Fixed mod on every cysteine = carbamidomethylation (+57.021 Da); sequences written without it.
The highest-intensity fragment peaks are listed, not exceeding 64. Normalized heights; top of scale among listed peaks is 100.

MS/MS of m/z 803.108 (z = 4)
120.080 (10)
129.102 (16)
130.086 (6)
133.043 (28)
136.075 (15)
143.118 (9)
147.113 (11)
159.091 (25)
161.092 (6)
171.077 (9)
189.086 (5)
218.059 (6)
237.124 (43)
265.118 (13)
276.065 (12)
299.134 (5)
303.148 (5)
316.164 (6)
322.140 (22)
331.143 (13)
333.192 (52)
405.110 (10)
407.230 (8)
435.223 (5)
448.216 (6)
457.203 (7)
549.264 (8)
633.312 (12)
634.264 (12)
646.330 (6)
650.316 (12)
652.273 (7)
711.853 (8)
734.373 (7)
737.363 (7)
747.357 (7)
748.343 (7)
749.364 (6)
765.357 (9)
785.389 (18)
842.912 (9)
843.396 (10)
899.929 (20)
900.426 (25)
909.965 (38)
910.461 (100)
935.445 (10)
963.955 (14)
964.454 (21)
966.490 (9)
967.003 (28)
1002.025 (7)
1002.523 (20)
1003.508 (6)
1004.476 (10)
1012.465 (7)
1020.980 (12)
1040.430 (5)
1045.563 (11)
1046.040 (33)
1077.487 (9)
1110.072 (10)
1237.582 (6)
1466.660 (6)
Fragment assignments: 147.113 y1 +K, 333.192 y2 +W, 448.216 y3 +D, 549.264 y4 +T, 650.316 y5 +T, 646.330 y11^2, 711.853 y12^2 +M, 785.389 y13^2 +F, 842.912 y14^2 +D, 899.929 y15^2 +N, 935.445 y16^2 +A, 963.955 y17^2 +G, 1020.980 y18^2 +N, 265.118 b2 +TY, 322.140 b3 +G, 435.223 b4 +L, 652.273 b6 +CG, 765.357 b7 +I, 1040.430 b9 +CD, 129.102 y1-H2O, 130.086 y1-NH3, 316.164 y2-NH3, 1004.476 y9-H2O, 1012.465 y18-NH3^2, 634.264 b6-H2O, 747.357 b7-H2O, 237.124 a2, 407.230 a4, 737.363 a7, 218.059 CG internal, 276.065 CD internal, 331.143 GLC internal, 405.110 CDE internal, 120.080 F immonium, 133.043 C(cam) immonium, 136.075 Y immonium, 159.091 W immonium, 900.426 y15^2 iso1, 964.454 y17^2 iso1
Candidates, best first:
* TYGLCGICDENGANDFMLRDGTVTTDWK | secure
Mods: only the fixed ones; Formula: C135H205N37O48S3; Share of listed intensity explained: 59%; Precursor neutral mass: 3208.403 Da; Stretches of unproven order: T1-Y2, C5-G6, C8-D9, L18-V23

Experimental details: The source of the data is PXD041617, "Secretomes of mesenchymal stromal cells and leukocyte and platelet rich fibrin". Biological source: Homo sapiens. Recorded for this sample: material: L-PRF conditioned medium; extract: conditioned medium, 3 kDa ultrafiltration. Proteins were digested with trypsin. The spectra come from LTQ Orbitrap Elite, and fragmentation was by HCD.